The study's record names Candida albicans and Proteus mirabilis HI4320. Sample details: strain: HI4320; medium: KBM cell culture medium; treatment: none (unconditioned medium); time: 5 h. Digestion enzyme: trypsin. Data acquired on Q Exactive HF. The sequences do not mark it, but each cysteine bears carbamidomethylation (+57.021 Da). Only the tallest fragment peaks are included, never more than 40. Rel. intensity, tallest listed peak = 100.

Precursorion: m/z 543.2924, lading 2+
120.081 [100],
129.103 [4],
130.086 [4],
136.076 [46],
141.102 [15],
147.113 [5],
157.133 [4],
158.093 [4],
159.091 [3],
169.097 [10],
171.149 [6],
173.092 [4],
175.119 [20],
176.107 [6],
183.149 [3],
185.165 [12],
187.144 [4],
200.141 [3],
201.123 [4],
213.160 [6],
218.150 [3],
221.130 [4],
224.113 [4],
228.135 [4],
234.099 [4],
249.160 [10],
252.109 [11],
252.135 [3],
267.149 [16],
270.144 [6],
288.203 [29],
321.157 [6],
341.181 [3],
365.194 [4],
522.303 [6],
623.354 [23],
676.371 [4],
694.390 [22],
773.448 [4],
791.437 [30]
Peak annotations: 120.081 [imm F] | 136.076 [imm Y] | 141.102 [int PA-CO] | 158.093 [y1-NH3] | 169.097 [int PA] | 173.092 [int AT] | 175.119 [y1] | 252.135 [int PAT-H2O] | 267.149 [a2] | 270.144 [int PAT] | 321.157 [y2-NH3] | 341.181 [int PATA] | 522.303 [y4] | 623.354 [y5] | 676.371 [y6-H2O] | 694.390 [y6] | 791.437 [y7]
Interpretation: FFPATALYR, 0.99
Elemental formula: C54H76N12O12 | Calculated mass: 1084.5706 Da | Precursor error: -0.3 ppm | Matched intensity: 69% | Cleavages seen: 5 of 8 | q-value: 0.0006 | Taxon: Proteus mirabilis | Observed mass: 1084.570 Da | Residues whose order the peaks leave open: A6-Y8